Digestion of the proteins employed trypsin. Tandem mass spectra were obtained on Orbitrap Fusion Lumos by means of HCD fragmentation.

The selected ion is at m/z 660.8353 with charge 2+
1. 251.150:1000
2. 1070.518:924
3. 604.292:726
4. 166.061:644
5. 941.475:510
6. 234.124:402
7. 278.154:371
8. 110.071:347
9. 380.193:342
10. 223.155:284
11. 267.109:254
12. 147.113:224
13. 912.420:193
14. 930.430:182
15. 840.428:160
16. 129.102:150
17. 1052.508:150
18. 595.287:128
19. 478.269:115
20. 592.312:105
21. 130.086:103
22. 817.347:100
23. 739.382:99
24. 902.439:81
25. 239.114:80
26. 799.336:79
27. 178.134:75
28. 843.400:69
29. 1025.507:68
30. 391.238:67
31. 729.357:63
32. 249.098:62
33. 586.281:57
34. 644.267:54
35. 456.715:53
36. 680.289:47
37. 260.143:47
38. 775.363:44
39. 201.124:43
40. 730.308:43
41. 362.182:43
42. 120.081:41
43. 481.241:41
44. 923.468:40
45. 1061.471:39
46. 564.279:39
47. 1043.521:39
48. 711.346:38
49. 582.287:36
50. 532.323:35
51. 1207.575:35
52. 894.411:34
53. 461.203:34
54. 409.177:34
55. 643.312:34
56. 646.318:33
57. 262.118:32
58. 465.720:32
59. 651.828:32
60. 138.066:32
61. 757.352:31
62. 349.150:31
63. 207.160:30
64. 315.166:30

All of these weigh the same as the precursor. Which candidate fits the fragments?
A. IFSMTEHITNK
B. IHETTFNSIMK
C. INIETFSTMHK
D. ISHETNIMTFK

IHETTFNSIMK, listed as B.

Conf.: confident, 99%
Fragment matches: 147.113 (y1); 278.154 (y2); 391.238 (y3); 478.269 (y4); 592.312 (y5); 739.382 (y6); 840.428 (y7); 941.475 (y8); 1070.518 (y9); 1207.575 (y10); 604.292 (y10^2); 251.150 (b2); 380.193 (b3); 481.241 (b4); 582.287 (b5); 729.357 (b6); 843.400 (b7); 930.430 (b8); 465.720 (b8^2); 1043.521 (b9); 129.102 (y1-18); 130.086 (y1-17); 260.143 (y2-18); 923.468 (y8-18); 1052.508 (y9-18); 595.287 (y10-18^2); 362.182 (b3-18); 564.279 (b5-18); 711.346 (b6-18); 912.420 (b8-18); 456.715 (b8-18^2); 1025.507 (b9-18); 223.155 (a2); 902.439 (a8); 651.828 (prec-18^2); 201.124 (internal SI); 234.124 (internal FN-28); 239.114 (internal HE-28); 249.098 (internal HE-18); 262.118 (internal FN); 267.109 (internal HE); 315.166 (internal NSI); 349.150 (internal FNS); 110.071 (imm. H); 120.081 (imm. F)